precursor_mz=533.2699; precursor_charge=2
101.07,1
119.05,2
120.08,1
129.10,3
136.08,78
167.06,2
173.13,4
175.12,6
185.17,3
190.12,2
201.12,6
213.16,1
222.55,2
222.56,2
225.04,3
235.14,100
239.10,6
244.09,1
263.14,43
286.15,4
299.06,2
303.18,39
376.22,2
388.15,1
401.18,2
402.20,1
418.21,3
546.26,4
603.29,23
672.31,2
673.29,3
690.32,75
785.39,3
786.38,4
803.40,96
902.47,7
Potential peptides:
1) YVISGQDQR - very strong
Calculated monoisotopic mass: 1064.5251 Da | Share of listed intensity explained: 95% | From protein: Microtubule-associated protein 1S (MAP1S, Q66K74) | Residues: 976-984 | Protein's organism: Homo sapiens | Residues the ladder does not order: none
What each peak is: 175.12 y1 +R, 303.18 y2 +Q, 418.21 y3 +D, 546.26 y4 +Q, 603.29 y5 +G, 690.32 y6 +S, 803.40 y7 +I, 402.20 y7++, 902.47 y8 +V, 263.14 b2 +YV, 376.22 b3 +I, 286.15 y2-NH3, 401.18 y3-NH3, 672.31 y6-H2O, 673.29 y6-NH3, 785.39 y7-H2O, 786.38 y7-NH3, 235.14 a2, 173.13 IS-CO internal, 185.17 VI-CO internal, 201.12 IS internal, 213.16 VI internal, 244.09 QD internal, 388.15 SGQD internal, 101.07 immonium Q, 136.08 immonium Y

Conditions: Biological source: Homo sapiens. The sample: material: bladder tissue; method: LC-MS/MS, Q Exactive HF. Fragmentation mode: HCD.